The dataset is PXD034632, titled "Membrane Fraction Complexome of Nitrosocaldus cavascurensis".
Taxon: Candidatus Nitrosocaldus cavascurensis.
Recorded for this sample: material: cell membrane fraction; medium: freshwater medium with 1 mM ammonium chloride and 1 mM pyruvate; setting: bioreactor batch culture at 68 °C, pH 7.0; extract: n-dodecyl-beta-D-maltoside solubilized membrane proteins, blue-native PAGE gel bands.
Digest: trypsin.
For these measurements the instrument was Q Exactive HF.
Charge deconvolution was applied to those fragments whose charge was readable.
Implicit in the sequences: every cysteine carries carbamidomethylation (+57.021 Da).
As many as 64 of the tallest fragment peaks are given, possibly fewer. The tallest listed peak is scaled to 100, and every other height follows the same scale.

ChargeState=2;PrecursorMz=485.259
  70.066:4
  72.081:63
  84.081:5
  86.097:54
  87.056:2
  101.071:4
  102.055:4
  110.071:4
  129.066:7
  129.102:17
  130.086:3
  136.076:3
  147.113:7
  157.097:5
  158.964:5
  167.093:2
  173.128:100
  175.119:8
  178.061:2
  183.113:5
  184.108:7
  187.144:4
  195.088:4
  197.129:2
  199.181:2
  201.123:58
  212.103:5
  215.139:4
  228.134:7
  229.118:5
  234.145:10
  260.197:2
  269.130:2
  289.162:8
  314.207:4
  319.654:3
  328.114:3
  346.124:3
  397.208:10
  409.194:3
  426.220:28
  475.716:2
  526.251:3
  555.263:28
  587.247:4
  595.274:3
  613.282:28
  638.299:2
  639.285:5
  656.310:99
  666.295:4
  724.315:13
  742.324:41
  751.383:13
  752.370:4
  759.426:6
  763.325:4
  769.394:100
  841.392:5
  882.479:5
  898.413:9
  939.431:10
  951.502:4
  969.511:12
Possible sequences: {"SLLTEHNR": "99%"}
Bond coverage: 7 of 7
Protein match: A-type ATP synthase subunit I (NCAV_0070, A0A2K5ANQ4)
Protein positions: 114-121
Species: Candidatus Nitrosocaldus
Peak identities:
  70.066:4 = ?
  72.081:63 = ?
  84.081:5 = ?
  86.097:54 = immonium L/I
  87.056:2 = immonium N
  101.071:4 = ?
  102.055:4 = immonium E
  110.071:4 = immonium H
  129.066:7 = ?
  129.102:17 = ?
  130.086:3 = ?
  136.076:3 = ?
  147.113:7 = ?
  157.097:5 = ?
  158.964:5 = ?
  167.093:2 = ?
  173.128:100 = a2
  175.119:8 = y1
  178.061:2 = ?
  183.113:5 = b2-18
  184.108:7 = ?
  187.144:4 = int. LT-28
  195.088:4 = ?
  197.129:2 = int. LT-18
  199.181:2 = ?
  201.123:58 = b2
  212.103:5 = ?
  215.139:4 = int. LT
  228.134:7 = ?
  229.118:5 = ?
  234.145:10 = ?
  260.197:2 = ?
  269.130:2 = y4-18^2
  289.162:8 = y2
  314.207:4 = b3
  319.654:3 = y5-18^2
  328.114:3 = ?
  346.124:3 = ?
  397.208:10 = ?
  409.194:3 = y3-17
  426.220:28 = y3
  475.716:2 = ?
  526.251:3 = ?
  555.263:28 = y4
  587.247:4 = ?
  595.274:3 = ?
  613.282:28 = ?
  638.299:2 = y5-18
  639.285:5 = y5-17
  656.310:99 = y5
  666.295:4 = ?
  724.315:13 = ?
  742.324:41 = ?
  751.383:13 = y6-18
  752.370:4 = y6-17
  759.426:6 = ?
  763.325:4 = ?
  769.394:100 = y6
  841.392:5 = ?
  882.479:5 = y7
  898.413:9 = ?
  939.431:10 = ?
  951.502:4 = ?
  969.511:12 = precursor